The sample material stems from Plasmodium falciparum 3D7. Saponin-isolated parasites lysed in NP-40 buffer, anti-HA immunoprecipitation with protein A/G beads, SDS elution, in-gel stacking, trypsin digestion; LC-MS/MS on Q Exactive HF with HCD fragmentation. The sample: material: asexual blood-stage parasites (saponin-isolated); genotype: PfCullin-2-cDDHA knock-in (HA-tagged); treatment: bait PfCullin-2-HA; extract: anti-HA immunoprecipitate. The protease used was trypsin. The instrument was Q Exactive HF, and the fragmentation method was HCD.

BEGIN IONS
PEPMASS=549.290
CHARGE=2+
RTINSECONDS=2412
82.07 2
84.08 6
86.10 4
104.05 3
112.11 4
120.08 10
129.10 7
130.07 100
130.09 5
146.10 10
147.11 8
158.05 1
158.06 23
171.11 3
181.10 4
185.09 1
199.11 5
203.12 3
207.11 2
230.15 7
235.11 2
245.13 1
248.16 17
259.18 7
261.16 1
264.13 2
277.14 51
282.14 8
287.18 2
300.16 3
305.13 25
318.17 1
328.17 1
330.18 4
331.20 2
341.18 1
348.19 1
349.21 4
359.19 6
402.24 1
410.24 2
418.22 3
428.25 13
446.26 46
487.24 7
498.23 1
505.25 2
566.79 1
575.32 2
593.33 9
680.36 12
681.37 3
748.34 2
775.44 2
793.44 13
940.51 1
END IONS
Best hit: [Delta:H(2)C(2)]-MFLSFPTTK [90%]
Intensity explained: 88% | Backbone bonds with an ion: 8 of 8 | Protein: Hemoglobin subunit alpha (HBA, P01966) | Location: 33-41 | Protein's organism: Bos taurus | Measured neutral mass: 1096.565 Da
Peak labels: imm. K-NH3 84.08 | imm. L/I 86.10 | imm. M 104.05 | imm. F 120.08 | y1-H2O 129.10 | a1 130.07 | y1-NH3 130.09 | y1 147.11 | b1 158.06 | int. PT-CO 171.11 | int. PT-H2O 181.10 | int. PT 199.11 | int. SF-CO 207.11 | y2-H2O 230.15 | int. SF 235.11 | int. FP 245.13 | y2 248.16 | int. FL 261.16 | a2 277.14 | int. PTT-H2O 282.14 | int. PTT 300.16 | b2 305.13 | int. FLS-H2O 330.18 | y3-H2O 331.20 | int. FLS 348.19 | y3 349.21 | b3 418.22 | y4-H2O 428.25 | y4 446.26 | b4-H2O 487.24 | b4 505.25 | y5-H2O 575.32 | y5 593.33 | y6 680.36 | y7-H2O 775.44 | y7 793.44 | y8 940.51